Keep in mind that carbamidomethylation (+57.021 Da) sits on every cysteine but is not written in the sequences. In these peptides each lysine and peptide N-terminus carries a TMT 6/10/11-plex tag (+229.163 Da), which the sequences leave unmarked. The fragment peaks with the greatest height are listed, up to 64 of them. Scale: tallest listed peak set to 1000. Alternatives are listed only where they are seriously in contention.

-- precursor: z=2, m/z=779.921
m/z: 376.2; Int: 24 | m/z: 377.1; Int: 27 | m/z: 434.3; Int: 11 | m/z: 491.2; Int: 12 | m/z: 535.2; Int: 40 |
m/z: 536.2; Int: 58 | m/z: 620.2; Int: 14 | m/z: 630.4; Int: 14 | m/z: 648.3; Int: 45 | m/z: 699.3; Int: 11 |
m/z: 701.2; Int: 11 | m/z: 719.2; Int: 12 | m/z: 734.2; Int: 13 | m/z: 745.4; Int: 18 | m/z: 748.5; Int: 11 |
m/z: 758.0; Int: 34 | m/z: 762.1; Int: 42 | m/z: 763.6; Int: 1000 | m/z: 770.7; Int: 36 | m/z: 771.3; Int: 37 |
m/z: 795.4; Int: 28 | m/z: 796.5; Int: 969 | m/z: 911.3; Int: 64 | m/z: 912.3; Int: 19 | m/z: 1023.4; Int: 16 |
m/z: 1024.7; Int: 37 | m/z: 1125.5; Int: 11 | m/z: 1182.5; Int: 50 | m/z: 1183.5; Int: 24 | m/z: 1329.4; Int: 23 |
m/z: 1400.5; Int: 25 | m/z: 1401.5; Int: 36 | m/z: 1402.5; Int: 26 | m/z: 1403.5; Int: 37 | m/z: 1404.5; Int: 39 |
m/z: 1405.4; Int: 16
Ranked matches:
1. FGTIDPYCK (confident)
Formula: C66[13C]8H113N13[15N]2O19S; Theoretical neutral mass: 1557.8267 Da; Matched intensity: 47%; Cleavages seen: 7 of 8; Protein: Tricalbin-1 (TCB1, Q12466); Protein positions: 676-684; Species: Saccharomyces cerevisiae; Precursor neutral mass: 1557.827 Da; Order not fixed by the main ion series: G2-T3
Peak identities: y1 at 376.2, b1 at 377.1, b3 at 535.2, y2 at 536.2, b4 at 648.3, y3 at 699.3, y4 at 796.5, y5 at 911.3, y5 isotope at 912.3, b7 at 1023.4, y8 at 1182.5, b8 at 1183.5

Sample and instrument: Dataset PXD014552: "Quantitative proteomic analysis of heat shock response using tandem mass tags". Origin (species): Saccharomyces cerevisiae. Experimental condition: run type: fraction series; method: TMT 2-plex, multinotch SPS-MS3, Orbitrap Fusion; fraction: fraction 2. Low-resolution MS/MS; allow 0.5 m/z on fragment masses.